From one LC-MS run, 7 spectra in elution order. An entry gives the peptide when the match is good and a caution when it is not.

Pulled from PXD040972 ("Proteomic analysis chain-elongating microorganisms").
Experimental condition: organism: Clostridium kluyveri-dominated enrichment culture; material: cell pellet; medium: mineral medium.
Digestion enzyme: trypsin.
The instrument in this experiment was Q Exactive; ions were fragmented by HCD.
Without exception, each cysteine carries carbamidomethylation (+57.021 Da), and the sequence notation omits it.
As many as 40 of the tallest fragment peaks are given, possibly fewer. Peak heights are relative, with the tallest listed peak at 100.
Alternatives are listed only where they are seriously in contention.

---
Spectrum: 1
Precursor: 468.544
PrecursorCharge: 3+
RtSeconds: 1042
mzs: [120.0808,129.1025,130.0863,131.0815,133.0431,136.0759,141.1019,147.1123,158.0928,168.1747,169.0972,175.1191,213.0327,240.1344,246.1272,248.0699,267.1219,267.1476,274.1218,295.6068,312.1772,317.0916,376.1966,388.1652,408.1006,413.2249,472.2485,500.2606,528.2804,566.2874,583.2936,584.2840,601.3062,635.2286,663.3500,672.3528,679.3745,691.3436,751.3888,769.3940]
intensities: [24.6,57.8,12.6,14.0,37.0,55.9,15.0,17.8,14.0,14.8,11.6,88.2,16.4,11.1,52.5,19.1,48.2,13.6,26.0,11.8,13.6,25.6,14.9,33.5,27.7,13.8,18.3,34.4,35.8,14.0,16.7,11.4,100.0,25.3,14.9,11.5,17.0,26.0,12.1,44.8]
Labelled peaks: 175.1191 y(1) +R; 312.1772 y(2) +H; 413.2249 y(3) +T; 500.2606 y(4) +S; 601.3062 y(5) +T; 769.3940 y(7) +PA; 248.0699 b(2) +SC; 408.1006 b(3) +C; 635.2286 b(5) +LN; 158.0928 y(1)-NH3; 583.2936 y(5)-H2O; 584.2840 y(5)-NH3; 751.3888 y(7)-H2O; 376.1966 y(7)-H2O^2; 141.1019 int(PA-CO); 169.0972 int(PA); 246.1272 int(CL-CO); 274.1218 int(CL); 388.1652 int(CLN); 133.0431 Imm-C(cam)
Best hit: SCCLNPATSTHR
Probability: 0.99
Formula: C54H90N20O20S2; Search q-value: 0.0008; Neutral mass: 1402.610 Da

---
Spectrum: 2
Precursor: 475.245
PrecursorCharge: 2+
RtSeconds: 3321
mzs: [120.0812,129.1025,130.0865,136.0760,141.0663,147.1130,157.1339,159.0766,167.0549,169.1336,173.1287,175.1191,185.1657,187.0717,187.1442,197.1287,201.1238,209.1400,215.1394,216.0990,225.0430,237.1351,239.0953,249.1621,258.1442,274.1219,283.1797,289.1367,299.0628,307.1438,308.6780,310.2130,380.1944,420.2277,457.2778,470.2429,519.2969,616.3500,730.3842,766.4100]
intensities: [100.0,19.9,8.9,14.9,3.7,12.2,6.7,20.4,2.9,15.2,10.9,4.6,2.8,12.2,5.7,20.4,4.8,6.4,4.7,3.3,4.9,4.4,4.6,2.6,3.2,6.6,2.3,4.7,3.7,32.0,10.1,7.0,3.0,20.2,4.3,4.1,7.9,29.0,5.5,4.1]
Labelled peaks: 147.1130 y(1) +K; 307.1438 y(2) +C; 420.2277 y(3) +I; 519.2969 y(4) +V; 616.3500 y(5) +P; 308.6780 y(5)^2; 187.0717 b(2) +DA; 129.1025 y(1)-H2O; 130.0865 y(1)-NH3; 159.0766 a(2); 169.1336 int(PV-CO); 197.1287 int(PV); 274.1219 int(IC); 310.2130 int(PVI); 457.2778 int(FPVI); 470.2429 int(PVIC); 120.0812 Imm-F
Best hit: DAFPVICK
Probability: 0.99
Formula: C43H68N10O12S; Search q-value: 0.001; Neutral mass: 948.475 Da

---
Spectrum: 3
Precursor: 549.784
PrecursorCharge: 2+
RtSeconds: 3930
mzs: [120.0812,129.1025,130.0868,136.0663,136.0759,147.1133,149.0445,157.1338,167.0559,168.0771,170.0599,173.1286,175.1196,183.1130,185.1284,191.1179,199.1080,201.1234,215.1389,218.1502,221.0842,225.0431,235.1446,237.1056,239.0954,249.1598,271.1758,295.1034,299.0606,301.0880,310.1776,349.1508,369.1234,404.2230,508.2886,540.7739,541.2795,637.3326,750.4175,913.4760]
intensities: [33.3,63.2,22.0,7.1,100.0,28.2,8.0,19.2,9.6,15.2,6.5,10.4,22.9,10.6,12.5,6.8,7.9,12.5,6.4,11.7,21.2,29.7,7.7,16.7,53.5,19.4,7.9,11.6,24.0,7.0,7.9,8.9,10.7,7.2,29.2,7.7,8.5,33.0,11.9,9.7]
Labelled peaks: 175.1196 y(1) +R; 508.2886 y(4) +GYL; 637.3326 y(5) +E; 750.4175 y(6) +I; 913.4760 y(7) +Y; 349.1508 b(3) +QGY; 271.1758 y(2)-NH3; 168.0771 b(2)-H2O; 540.7739 p-H2O^2; 136.0759 Imm-Y; 541.2795 p-H2O^2 isotope
Best hit: QGYIEGYLR
Probability: 0.99
Formula: C50H75N13O15; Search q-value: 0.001; Neutral mass: 1097.553 Da

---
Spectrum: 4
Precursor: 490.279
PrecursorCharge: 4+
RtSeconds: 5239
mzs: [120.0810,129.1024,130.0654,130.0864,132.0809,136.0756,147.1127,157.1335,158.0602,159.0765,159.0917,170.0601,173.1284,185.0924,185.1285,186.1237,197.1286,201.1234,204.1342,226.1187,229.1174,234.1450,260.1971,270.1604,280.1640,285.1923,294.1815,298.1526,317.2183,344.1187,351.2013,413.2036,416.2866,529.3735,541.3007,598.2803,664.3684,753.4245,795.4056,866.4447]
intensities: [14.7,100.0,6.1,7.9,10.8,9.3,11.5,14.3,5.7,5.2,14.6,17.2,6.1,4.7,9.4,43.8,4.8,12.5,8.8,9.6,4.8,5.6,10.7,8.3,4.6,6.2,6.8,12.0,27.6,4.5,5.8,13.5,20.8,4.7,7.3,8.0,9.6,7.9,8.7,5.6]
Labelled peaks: 260.1971 y(2) +KI; 317.2183 y(3) +G; 416.2866 y(4) +V; 529.3735 y(5) +L; 298.1526 b(2)-NH3; 159.0917 Imm-W
Best hit: WKEGSSTLKPSLDLVGKI
Probability: 0.60
Neutral mass: 1957.087 Da

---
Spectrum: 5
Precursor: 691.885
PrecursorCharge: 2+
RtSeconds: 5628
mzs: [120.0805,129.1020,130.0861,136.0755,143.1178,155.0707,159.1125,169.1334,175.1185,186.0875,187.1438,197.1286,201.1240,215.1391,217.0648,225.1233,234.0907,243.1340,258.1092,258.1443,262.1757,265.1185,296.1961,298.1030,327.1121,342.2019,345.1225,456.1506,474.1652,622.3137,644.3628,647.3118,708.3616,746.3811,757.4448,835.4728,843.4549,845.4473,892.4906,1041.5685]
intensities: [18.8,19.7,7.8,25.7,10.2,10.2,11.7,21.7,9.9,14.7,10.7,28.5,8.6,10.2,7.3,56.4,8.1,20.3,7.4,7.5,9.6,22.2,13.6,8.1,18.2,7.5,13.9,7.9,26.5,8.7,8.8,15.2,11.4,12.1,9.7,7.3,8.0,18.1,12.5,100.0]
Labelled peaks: 175.1185 y(1) +R; 647.3118 y(5); 746.3811 y(6) +V; 845.4473 y(7) +V; 1041.5685 y(9) +PV; 243.1340 b(2) +(ac)-SL; 342.2019 b(3) +V; 225.1233 b(2)-H2O; 215.1391 a(2); 296.1961 int(VPV)
Best hit: (ac)-SLVPVVVEQTNR
Probability: 0.99
Formula: C60H103N17O20; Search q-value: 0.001; Neutral mass: 1381.755 Da

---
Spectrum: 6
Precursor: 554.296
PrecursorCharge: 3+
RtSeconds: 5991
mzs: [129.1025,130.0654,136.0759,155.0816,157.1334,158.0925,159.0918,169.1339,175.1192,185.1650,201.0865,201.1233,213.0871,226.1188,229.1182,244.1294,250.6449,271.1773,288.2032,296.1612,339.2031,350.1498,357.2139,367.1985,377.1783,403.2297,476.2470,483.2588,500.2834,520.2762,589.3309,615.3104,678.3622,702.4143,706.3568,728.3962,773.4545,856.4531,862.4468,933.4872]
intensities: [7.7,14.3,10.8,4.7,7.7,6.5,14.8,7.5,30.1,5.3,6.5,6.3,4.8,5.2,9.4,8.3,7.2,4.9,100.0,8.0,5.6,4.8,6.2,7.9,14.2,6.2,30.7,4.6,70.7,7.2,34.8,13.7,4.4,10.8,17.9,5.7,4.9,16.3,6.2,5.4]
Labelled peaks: 175.1192 y(1) +R; 288.2032 y(2) +L; 403.2297 y(3) +D; 500.2834 y(4) +P; 250.6449 y(4)^2; 615.3104 y(5) +D; 728.3962 y(6) +L; 856.4531 y(8) +GA; 244.1294 b(2) +KD; 357.2139 b(3) +I; 520.2762 b(4) +Y; 706.3568 b(5) +W; 862.4468 b(7) +VG; 933.4872 b(8) +A; 158.0925 y(1)-NH3; 271.1773 y(2)-NH3; 483.2588 y(4)-NH3; 226.1188 b(2)-H2O; 339.2031 b(3)-H2O; 678.3622 a(5); 201.1233 int(DI-CO); 213.0871 int(DP); 229.1182 int(DI); 350.1498 int(YW); 136.0759 Imm-Y; 159.0918 Imm-W
Best hit: KDIYWVGALDPDLR
Probability: 0.99
Formula: C77H117N19O22; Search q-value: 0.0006; Neutral mass: 1659.866 Da
Likely also present: EALAMGADEAILVSDR [z=3] - 201.0865 b(2); 377.1783 y(3); 476.2470 y(4); 589.3309 y(5); 702.4143 y(6); 773.4545 y(7)

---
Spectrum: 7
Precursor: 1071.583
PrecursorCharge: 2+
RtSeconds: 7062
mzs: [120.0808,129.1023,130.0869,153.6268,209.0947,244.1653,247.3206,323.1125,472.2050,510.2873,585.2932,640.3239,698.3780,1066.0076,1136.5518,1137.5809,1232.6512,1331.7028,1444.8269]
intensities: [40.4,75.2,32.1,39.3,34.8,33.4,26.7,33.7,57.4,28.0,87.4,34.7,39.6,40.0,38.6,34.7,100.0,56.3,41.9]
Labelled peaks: 1232.6512 y(12); 1331.7028 y(13) +V; 1444.8269 y(14) +L; 472.2050 b(5); 585.2932 b(6) +I; 698.3780 b(7) +I; 129.1023 y(1)-H2O; 130.0869 y(1)-NH3
Best hit: DGIADIILVGSESVIKENAAK
Probability: 0.90
Formula: C93H160N24O33; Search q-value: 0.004; Neutral mass: 2141.151 Da